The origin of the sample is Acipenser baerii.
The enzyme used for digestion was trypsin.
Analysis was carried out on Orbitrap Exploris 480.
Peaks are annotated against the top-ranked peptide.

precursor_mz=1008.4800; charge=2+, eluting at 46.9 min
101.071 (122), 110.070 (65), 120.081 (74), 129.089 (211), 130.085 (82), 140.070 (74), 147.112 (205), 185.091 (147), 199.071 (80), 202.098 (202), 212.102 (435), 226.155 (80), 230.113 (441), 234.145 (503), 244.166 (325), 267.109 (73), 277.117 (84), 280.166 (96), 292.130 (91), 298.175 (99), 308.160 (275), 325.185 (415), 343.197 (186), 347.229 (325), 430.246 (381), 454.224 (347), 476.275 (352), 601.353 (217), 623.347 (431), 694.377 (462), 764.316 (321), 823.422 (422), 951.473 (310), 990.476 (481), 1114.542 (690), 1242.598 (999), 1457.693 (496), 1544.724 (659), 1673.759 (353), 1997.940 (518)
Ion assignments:
y(11)+ 1242.598
y(9)+ 1114.542
y(14)+ 1544.724
y(2)+ 234.145
y(13)+ 1457.693
y(6)+ 694.377
b(2)+ 230.113
b(2)-H2O+ 212.102
y(5)+ 623.347
y(7)+ 823.422
b(3)-H2O+ 325.185
y(15)+ 1673.759
y(4)+ 476.275
b(4)-H2O+ 454.224
y(3)+ 347.229
y(8)+ 951.473
y(1)+ 147.112
b(3)+ 343.197
a(1)+ 101.071
YQ internal 292.130
FE internal 277.117
y(1)-NH3+ 130.085
immonium F 120.081
Sequence: QTIESSQGAYQEAFEISK
Chance of being right: 99%
Mods: none
Molecular formula: C87H134N22O33
Error: -1.4 ppm
Bonds covered: 14 of 17
Measured neutral mass: 2014.945 Da